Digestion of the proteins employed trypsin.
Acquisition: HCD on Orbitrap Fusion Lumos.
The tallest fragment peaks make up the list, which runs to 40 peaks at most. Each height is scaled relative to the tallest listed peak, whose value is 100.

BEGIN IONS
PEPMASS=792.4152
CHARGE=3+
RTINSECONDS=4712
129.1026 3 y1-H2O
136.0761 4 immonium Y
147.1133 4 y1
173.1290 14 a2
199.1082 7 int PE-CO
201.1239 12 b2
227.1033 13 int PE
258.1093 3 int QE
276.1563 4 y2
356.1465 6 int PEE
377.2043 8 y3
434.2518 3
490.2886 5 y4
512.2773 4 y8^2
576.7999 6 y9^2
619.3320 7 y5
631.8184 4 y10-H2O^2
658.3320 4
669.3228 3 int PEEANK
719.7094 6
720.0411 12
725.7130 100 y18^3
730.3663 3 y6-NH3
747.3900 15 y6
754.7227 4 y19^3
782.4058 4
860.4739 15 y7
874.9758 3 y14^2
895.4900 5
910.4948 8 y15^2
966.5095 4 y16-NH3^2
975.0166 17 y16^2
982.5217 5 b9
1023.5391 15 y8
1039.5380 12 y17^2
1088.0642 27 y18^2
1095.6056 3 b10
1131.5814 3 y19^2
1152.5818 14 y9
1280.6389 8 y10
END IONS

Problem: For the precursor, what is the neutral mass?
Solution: First m/z − 1.00728, then × 3: 2374.224 Da.

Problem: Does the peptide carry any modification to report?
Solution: No, there is none to report.

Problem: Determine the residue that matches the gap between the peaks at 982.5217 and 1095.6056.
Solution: The separation is 113.0839, consistent with leucine or isoleucine (L/I) at residue mass 113.0841.

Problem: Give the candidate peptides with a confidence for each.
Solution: LSPEEANKLIQEYLQELTEK (confidence 99%)